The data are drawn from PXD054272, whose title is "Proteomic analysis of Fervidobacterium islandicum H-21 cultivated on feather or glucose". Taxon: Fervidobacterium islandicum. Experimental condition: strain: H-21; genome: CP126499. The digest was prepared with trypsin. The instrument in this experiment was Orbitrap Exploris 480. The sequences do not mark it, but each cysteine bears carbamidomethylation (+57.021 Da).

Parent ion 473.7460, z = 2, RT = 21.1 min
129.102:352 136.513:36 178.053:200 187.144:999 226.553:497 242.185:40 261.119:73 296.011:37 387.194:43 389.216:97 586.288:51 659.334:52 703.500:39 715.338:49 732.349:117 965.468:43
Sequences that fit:
1) TIDDLKNQ (60%)
Explained peaks: y2 261.119; y3 389.216; y6 732.349; y6-NH3 715.338; a2 187.144; internal LK 242.185